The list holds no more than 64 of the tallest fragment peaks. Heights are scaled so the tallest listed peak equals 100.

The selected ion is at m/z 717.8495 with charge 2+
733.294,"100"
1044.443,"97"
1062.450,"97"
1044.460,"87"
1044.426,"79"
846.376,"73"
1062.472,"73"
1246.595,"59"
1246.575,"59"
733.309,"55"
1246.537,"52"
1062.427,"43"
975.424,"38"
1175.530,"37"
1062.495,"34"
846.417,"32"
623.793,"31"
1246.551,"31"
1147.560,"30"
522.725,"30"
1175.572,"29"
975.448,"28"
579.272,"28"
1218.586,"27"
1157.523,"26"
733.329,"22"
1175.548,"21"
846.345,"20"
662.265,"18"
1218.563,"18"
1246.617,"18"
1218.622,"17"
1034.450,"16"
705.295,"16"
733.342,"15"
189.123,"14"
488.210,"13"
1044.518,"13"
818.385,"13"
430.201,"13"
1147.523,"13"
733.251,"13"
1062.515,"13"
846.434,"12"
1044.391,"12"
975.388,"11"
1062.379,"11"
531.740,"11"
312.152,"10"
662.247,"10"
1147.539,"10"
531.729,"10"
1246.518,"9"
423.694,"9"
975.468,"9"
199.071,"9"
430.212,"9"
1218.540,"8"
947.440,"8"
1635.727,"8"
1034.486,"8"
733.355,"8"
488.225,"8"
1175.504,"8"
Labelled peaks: {"y2 +VA": 189.123, "b4": 430.201, "b6 +EC": 662.265, "b7 +A": 733.294, "b8 +I": 846.376, "b8++": 423.694, "b9 +E": 975.424, "b9++": 488.210, "b10 +S": 1062.450, "b10++": 531.729, "b11 +I": 1175.530, "b12 +A": 1246.575, "b12++": 623.793, "b10-H2O": 1044.443, "b10-H2O++": 522.725, "b11-H2O": 1157.523, "b11-H2O++": 579.272, "a7": 705.295, "a8": 818.385, "a10": 1034.450, "a11": 1147.539}
Ranking:
1) RGTDECAIESIAVA - 99%
Modified residues: none | Elemental formula: C58H99N17O23S | Calculated monoisotopic mass: 1433.6820 Da | Error: +1.7 ppm | Matched intensity: 43% | Cleavages seen: 8 of 13 | Source protein: Dipeptidyl peptidase 1 (CTSC, P53634) | Residues: 443-456 | Organism: Homo sapiens | Order not fixed by the main ion series: R1-D4, E5-C6, V13-A14

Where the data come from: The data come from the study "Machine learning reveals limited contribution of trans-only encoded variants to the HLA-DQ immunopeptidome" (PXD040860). This sample is of Homo sapiens origin. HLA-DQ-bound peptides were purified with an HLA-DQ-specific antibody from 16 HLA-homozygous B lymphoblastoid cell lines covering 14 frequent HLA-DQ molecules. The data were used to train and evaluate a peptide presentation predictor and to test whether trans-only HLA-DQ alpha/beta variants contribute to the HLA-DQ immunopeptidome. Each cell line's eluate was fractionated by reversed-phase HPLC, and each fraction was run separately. Sample details: run type: fraction series; strain: IHW09090; material: HLA-homozygous B lymphoblastoid cells; medium: RPMI with 15% fetal bovine serum and sodium pyruvate; extract: HLA-DQ-bound peptides (SPVL3 antibody affinity eluate); fraction: RP-HPLC fraction 21. These are peptides measured without any protease digest. The data come from TripleTOF 5600.